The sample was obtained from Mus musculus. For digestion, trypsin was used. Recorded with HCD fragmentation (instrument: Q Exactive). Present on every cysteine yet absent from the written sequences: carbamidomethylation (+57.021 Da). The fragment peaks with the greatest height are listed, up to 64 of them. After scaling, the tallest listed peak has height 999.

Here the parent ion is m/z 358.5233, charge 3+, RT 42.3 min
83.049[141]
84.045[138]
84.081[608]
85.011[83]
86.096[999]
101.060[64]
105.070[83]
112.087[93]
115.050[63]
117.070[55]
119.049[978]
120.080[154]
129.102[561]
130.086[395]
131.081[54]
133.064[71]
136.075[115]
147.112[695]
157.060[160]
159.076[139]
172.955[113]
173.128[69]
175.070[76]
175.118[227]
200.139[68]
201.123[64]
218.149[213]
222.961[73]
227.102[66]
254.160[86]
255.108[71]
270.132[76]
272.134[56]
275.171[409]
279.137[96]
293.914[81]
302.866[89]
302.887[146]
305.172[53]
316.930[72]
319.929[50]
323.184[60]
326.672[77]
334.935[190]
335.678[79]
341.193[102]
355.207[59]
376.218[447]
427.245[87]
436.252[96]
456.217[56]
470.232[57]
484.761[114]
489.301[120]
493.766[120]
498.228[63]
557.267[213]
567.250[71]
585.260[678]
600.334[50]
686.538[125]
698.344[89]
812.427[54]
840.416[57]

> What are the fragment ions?
- 147.112: y(1)
- 218.149: y(2)
- 275.171: y(3)
- 376.218: y(4)
- 489.301: y(5)
- 436.252: y(8)(2+)
- 493.766: y(9)(2+)
- 456.217: b(4)
- 585.260: b(5)
- 698.344: b(6)
- 129.102: y(1)-H2O
- 130.086: y(1)-NH3
- 200.139: y(2)-H2O
- 201.123: y(2)-NH3
- 600.334: y(6)-H2O
- 427.245: y(8)-H2O(2+)
- 484.761: y(9)-H2O(2+)
- 567.250: b(5)-H2O
- 175.070: a(2)
- 557.267: a(5)
- 131.081: internal-TG-CO
- 159.076: internal-TG
- 227.102: internal-PE
- 254.160: internal-RP
- 272.134: internal-DR
- 498.228: internal-DRPE
- 84.045: immonium E-H2O
- 84.081: immonium K-NH3
- 86.096: immonium L/I
- 112.087: immonium R-NH3

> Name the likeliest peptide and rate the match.
SDRPELTGAK
ID confidence: 99%

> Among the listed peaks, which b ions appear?
b4, b5 and b6.

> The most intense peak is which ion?
The peak at m/z 86.096 is immonium L/I: the immonium ion of leucine or isoleucine.

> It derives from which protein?
Electron transfer flavoprotein subunit alpha, mitochondrial (Etfa, Q99LC5), residues 207 to 216.

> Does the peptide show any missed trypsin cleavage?
Missed sites: 0.